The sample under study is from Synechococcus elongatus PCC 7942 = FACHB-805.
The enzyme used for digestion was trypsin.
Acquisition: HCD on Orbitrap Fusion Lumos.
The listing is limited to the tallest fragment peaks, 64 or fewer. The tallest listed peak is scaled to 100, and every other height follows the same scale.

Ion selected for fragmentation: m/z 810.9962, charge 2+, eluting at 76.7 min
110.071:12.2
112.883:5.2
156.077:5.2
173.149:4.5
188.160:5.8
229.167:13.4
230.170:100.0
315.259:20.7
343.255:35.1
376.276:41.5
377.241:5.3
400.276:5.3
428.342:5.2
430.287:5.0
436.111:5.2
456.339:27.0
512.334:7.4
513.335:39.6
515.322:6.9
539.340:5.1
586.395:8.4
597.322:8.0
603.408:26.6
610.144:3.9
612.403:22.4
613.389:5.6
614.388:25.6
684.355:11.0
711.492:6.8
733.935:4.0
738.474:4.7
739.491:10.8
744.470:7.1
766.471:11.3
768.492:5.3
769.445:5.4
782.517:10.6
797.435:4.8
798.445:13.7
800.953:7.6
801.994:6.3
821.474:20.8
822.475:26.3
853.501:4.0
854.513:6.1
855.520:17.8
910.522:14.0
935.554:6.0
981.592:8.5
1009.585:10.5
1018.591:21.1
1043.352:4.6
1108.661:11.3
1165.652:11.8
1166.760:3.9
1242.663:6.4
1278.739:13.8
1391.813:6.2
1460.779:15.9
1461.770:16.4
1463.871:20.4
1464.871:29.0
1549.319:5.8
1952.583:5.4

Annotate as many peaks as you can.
{"tag ion": 230.170, "y1": 376.276, "y2": 513.335, "b1": 343.255, "b2": 456.339, "b3": 603.408, "y3": 612.403, "y7": 1018.591, "a1": 315.259, "y6": 855.520, "b6": 910.522, "y9": 1278.739, "Imm-H": 110.071, "y8": 1165.652, "b4": 766.471, "b8": 1108.661, "b7": 1009.585, "a7": 981.592, "p-H2O^2": 801.994, "y5": 768.492, "a2": 428.342, "a4": 738.474, "b5": 853.501}

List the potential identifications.
1. (tmt)-ILFYSGVVHK(tmt) - 99%
Likely interfering peptide: (tmt)-FGYSLPNAYK(tmt) (2+, m/z 809.46): y2 539.340, b3 597.322, b4 684.355, b5 797.435, y5 821.474